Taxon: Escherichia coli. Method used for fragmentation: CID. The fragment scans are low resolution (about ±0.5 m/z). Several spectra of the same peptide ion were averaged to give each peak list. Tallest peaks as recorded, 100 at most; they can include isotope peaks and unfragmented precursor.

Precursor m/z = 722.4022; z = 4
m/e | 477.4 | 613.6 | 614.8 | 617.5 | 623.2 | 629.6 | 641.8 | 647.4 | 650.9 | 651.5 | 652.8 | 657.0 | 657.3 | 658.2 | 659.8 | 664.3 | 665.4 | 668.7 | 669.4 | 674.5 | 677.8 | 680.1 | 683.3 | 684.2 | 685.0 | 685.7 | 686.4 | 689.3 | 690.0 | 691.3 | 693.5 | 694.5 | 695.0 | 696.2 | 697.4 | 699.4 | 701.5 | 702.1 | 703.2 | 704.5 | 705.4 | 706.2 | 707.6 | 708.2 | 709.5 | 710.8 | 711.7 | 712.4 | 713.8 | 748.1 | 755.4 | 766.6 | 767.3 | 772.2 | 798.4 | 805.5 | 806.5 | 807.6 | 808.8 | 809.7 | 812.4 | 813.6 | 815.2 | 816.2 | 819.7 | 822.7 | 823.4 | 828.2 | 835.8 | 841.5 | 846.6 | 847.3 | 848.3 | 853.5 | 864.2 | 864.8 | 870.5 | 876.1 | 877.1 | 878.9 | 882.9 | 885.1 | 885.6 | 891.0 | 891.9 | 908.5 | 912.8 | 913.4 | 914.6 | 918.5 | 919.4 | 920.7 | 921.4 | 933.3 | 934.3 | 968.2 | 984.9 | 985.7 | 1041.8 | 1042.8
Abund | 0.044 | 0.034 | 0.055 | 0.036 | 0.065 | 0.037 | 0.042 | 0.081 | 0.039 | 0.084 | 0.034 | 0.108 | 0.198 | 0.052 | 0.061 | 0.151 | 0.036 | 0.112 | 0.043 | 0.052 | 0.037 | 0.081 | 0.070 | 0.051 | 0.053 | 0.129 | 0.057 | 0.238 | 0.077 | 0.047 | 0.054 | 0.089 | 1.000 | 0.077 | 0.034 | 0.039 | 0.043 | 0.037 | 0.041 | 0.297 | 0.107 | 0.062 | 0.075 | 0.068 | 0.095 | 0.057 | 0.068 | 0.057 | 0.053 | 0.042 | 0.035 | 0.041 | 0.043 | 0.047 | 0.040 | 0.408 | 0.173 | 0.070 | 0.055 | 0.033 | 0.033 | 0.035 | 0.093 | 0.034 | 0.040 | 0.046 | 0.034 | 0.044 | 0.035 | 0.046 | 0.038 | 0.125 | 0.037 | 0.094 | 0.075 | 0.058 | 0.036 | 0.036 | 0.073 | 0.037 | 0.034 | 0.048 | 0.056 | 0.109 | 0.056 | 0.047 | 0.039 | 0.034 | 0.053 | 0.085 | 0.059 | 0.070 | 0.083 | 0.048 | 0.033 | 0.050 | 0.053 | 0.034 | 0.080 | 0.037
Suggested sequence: TDIDKIRTWKEKVINQLTGGLAGMAK
ID confidence: 99%
Modified residues: none | Formula: C127H216N36O38S | Monoisotopic mass: 2885.5797 Da | Backbone bonds with an ion: 6 of 25 | Protein: Dihydrolipoyl dehydrogenase (lpdA, P0A9P0) | Position in protein: 81-106 | Organism: Escherichia coli | Order taken from the database: T1-I3, D4-N15, G20-K26
Labelled peaks: y7 (647.4) | y8 (704.5) | y9 (805.5) | y10 (918.5) | y23^3 (853.5) | b15^2 (921.4) | b16^3 (657.3) | b17^2 (1041.8) | b17^3 (695.0) | y8 13C (705.4) | y9 13C (806.5) | y10 13C (919.4)